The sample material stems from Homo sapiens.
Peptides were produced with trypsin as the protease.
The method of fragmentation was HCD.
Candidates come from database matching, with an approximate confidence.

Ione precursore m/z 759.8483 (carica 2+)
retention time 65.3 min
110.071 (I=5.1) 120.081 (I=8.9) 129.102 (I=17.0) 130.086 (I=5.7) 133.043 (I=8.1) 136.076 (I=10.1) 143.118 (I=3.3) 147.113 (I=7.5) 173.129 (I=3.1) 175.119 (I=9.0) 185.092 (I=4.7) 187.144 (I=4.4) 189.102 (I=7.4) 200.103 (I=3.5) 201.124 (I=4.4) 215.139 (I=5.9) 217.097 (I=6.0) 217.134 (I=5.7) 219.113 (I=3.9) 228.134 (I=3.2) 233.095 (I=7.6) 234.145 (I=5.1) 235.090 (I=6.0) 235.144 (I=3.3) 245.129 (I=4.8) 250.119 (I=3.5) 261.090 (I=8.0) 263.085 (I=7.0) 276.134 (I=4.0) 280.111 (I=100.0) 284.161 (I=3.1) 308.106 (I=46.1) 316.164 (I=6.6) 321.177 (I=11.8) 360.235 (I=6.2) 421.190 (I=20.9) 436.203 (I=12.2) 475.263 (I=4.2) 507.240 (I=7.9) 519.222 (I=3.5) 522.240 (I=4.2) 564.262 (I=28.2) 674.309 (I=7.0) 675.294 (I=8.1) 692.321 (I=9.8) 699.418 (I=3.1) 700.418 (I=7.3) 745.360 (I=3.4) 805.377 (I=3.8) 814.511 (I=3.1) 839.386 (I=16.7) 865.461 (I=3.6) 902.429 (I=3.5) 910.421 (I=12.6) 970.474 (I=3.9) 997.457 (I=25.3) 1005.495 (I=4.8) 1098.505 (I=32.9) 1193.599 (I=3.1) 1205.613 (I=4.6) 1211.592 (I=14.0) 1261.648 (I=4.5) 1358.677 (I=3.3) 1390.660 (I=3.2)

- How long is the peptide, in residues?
  The peptide has 14 residues.

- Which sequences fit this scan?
  1. C[+57.0215]FLTSAFQGAN[+0.9840]SSK (confidence 0.99)

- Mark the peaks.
  147.113 y1
234.145 y2
321.177 y3
436.203 y4
507.240 y5
564.262 y6
692.321 y7
839.386 y8
910.421 y9
997.457 y10
1098.505 y11
1211.592 y12
308.106 b2
421.190 b3
522.240 b4
129.102 y1-H2O
130.086 y1-NH3
674.309 y7-H2O
675.294 y7-NH3
133.043 a1
280.111 a2
187.144 internal LT-CO
215.139 internal LT
219.113 internal AF
276.134 internal FQ
120.081 imm. F